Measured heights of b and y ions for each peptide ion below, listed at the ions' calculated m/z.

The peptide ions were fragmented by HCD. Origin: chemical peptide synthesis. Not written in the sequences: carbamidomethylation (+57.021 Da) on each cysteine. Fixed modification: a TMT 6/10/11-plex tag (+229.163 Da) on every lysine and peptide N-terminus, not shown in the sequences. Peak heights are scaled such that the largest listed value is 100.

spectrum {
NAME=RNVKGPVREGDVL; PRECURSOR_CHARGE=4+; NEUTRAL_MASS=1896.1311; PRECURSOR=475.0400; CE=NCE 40
n	Mass	Intensity	assignment
1	132.102	29	y1
2	193.639	6	b1^2
3	231.170	4	y2
4	250.661	6	b2^2
5	319.552	1	b4^3
6	338.559	4	b5^3
7	370.910	3	b6^3
8	386.271	6	b1
9	403.933	5	b7^3
10	478.824	1	b4^2
11	500.314	3	b2
12	504.630	13	y12^3
13	507.335	3	b5^2
14	517.988	9	b10^3
15	556.330	100	b11^3
16	589.353	3	b12^3
17	599.383	3	b3
18	605.395	3	b7^2
19	649.885	3	y10^2
20	699.419	1	y11^2
21	756.441	6	y12^2
22	941.505	3	y9
}

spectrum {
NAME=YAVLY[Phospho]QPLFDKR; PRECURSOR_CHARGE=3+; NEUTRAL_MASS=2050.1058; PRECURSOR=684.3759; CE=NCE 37
n	Mass	Intensity	assignment
1	175.119	16	y1
2	266.692	100	y2^2
3	324.206	11	y3^2
4	393.234	18	b1
5	397.740	13	y4^2
6	454.282	2	y5^2
7	464.271	21	b2
8	502.808	21	y6^2
9	532.377	18	y2
10	563.339	34	b3
11	566.837	3	y7^2
12	647.404	3	y3
13	676.423	34	b4
14	688.352	4	y8^2
15	744.894	8	y9^2
16	794.429	11	y10^2
17	829.947	11	y11^2
18	919.453	16	b5
19	939.004	8	b11^2
20	1004.609	15	y6
21	1047.511	17	b6
22	1132.668	2	y7
23	1257.648	3	b8
24	1375.697	2	y8
25	1488.781	1	y9
26	1519.744	5	b10
}

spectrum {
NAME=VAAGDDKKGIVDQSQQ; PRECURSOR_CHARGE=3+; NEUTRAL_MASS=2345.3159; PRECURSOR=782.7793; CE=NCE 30
n	Mass	Intensity	assignment
1	147.076	33	y1
2	275.135	15	y2
3	329.239	36	b1
4	362.167	6	y3
5	400.276	15	b2
6	471.313	9	b3
7	490.226	15	y4
8	558.327	9	b7^2
9	643.361	64	b5
10	736.956	21	b8^2
11	758.388	61	b6
12	794.975	100	y10^2
13	822.008	30	b10^2
14	852.488	67	y11^2
15	871.543	27	b11^2
16	929.056	70	b12^2
17	938.512	12	y13^2
18	974.031	6	y14^2
19	993.085	21	b13^2
20	1009.550	36	y15^2
21	1036.601	24	b14^2
22	1100.631	21	b15^2
}

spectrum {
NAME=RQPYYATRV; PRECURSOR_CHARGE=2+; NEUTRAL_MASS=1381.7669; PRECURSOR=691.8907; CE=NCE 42
n	Mass	Intensity	assignment
1	118.086	8	y1
2	274.187	14	y2
3	386.271	100	b1
4	387.727	36	b4^2
5	469.258	29	b5^2
6	504.777	41	b6^2
7	514.330	19	b2
8	555.301	27	b7^2
9	609.336	16	y5
10	633.351	41	b8^2
11	774.446	15	b4
12	869.452	55	y7
13	937.509	13	b5
14	997.510	35	y8
15	1008.546	22	b6
}

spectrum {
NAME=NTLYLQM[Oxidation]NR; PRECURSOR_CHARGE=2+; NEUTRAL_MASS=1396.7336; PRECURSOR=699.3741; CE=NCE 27
n	Mass	Intensity	assignment
1	175.119	71	y1
2	289.162	19	y2
3	344.213	100	b1
4	436.197	12	y3
5	445.261	62	b2
6	558.345	90	b3
7	564.256	23	y4
8	721.408	98	b4
9	834.492	62	b5
10	840.403	37	y6
11	953.487	23	y7
12	962.551	42	b6
13	1054.535	29	y8
14	1109.586	10	b7
15	1223.629	13	b8
}

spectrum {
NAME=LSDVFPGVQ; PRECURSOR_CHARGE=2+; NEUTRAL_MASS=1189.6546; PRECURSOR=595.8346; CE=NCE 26
n	Mass	Intensity	assignment
1	147.076	12	y1
2	246.145	3	y2
3	400.219	32	y4
4	545.313	5	b3
5	547.287	2	y5
6	644.382	20	b4
7	791.450	100	b5
8	945.524	31	b7
9	1044.593	25	b8
}

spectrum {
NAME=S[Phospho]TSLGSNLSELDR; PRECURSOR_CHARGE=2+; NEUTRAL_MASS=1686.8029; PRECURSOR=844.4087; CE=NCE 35
n	Mass	Intensity	assignment
1	175.119	100	y1
2	290.146	6	y2
3	397.169	15	b1
4	403.230	24	y3
5	498.216	2	b2
6	532.273	4	y4
7	585.248	3	b3
8	619.305	10	y5
9	698.332	3	b4
10	732.389	7	y6
11	755.354	4	b5
12	846.432	5	y7
13	933.464	8	y8
14	956.429	3	b7
15	990.485	26	y9
16	1103.569	11	y10
17	1190.601	13	y11
18	1291.649	14	y12
}

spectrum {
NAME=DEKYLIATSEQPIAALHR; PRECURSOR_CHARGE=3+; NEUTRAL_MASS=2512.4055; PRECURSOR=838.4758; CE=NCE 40
n	Mass	Intensity	assignment
1	175.119	100	y1
2	312.178	15	y2
3	345.197	75	b1
4	416.252	23	b3^2
5	474.240	20	b2
6	496.299	15	y4
7	497.784	83	b4^2
8	554.326	100	b5^2
9	567.336	24	y5
10	610.868	58	b6^2
11	646.387	39	b7^2
12	680.420	10	y6
13	696.911	18	b8^2
14	760.433	10	y14^2
15	777.473	73	y7
16	868.977	15	b11^2
17	905.532	16	y8
18	994.561	14	b4
19	1034.574	9	y9
20	1107.645	13	b5
21	1121.606	15	y10
22	1220.729	8	b6
23	1222.654	15	y11
24	1293.691	19	y12
25	1406.775	10	y13
}

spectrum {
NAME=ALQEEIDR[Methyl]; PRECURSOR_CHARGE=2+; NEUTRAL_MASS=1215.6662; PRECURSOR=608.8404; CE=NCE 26
n	Mass	Intensity	assignment
1	189.135	100	y1
2	301.207	19	b1
3	304.162	2	y2
4	414.291	14	b2
5	417.246	19	y3
6	542.350	9	b3
7	546.288	14	y4
8	671.393	15	b4
9	675.331	4	y5
10	800.435	19	b5
11	803.389	6	y6
12	913.519	7	b6
13	916.473	9	y7
14	1028.546	48	b7
}

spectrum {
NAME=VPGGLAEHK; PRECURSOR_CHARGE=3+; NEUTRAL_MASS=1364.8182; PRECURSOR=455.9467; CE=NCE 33
n	Mass	Intensity	assignment
1	257.171	100	y2^2
2	321.692	11	y3^2
3	329.239	55	b1
4	357.211	21	y4^2
5	376.276	89	y1
6	413.753	2	y5^2
7	442.264	2	y6^2
8	470.774	3	y7^2
9	483.313	6	b3
10	495.782	7	b8^2
11	513.335	70	y2
12	519.301	31	y8^2
13	540.334	71	b4
14	642.377	22	y3
15	653.418	50	b5
16	713.414	12	y4
17	724.456	25	b6
18	826.498	2	y5
19	853.498	21	b7
}

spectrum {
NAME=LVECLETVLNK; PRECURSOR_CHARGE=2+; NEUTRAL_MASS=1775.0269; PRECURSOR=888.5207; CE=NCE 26
n	Mass	Intensity	assignment
1	343.254	94	b1
2	376.276	64	y1
3	442.323	93	b2
4	490.319	82	y2
5	571.365	76	b3
6	603.403	100	y3
7	702.471	31	y4
8	731.396	28	b4
9	803.519	61	y5
10	844.480	46	b5
11	932.561	62	y6
12	973.523	62	b6
13	1045.646	27	y7
14	1074.570	30	b7
15	1173.639	50	b8
16	1205.676	57	y8
17	1286.723	52	b9
18	1334.719	70	y9
19	1400.766	26	b10
20	1433.787	63	y10
}

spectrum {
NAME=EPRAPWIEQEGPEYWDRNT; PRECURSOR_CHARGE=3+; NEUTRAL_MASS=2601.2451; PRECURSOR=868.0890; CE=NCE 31
n	Mass	Intensity	assignment
1	306.687	33	b3^2
2	359.213	83	b1
3	390.210	100	y3
4	483.772	33	b6^2
5	540.314	33	b7^2
6	604.835	83	b8^2
7	668.864	50	b9^2
8	691.316	17	y5
9	733.385	100	b10^2
10	761.896	50	b11^2
11	854.379	33	y6
12	874.944	50	b13^2
13	956.476	17	b14^2
14	1080.474	17	y8
15	1107.029	33	b16^2
16	1122.527	50	y18^2
17	1137.496	50	y9
}